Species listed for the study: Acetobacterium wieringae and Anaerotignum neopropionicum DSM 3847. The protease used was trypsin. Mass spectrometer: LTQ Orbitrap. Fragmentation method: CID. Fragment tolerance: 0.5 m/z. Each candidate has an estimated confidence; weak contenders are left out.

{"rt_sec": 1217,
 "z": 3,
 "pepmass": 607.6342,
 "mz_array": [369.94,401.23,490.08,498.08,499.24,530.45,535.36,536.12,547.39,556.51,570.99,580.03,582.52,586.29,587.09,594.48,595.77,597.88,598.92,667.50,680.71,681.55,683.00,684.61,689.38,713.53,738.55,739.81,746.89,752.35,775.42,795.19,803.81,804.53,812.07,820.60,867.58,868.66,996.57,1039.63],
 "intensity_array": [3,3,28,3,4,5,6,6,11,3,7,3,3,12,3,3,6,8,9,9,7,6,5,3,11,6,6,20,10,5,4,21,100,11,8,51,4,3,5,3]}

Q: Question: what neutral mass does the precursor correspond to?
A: 1819.881 Da, where the mass equals 3 times (m/z − 1.00728).

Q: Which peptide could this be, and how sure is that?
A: TLGATPSKAEIASHQM[Oxidation]Y
Certainty: firm

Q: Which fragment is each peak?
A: b11²⁺ = 535.36, b16³⁺ = 547.39, b12²⁺ = 570.99, b14²⁺ = 683.00, y12²⁺ = 689.38, y13²⁺ = 739.81, b15²⁺ = 746.89, y6 = 752.35, y14²⁺ = 775.42, y15-H2O²⁺ or y15-NH3²⁺ = 795.19, y15²⁺ = 803.81, b16²⁺ = 820.60

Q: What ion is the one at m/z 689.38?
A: Identity of m/z 689.38: y12²⁺ - the last 12 residues (PSKAEIASHQMY), charge 2+.

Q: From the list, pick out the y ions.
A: y6, y12, y13, y14 and y15.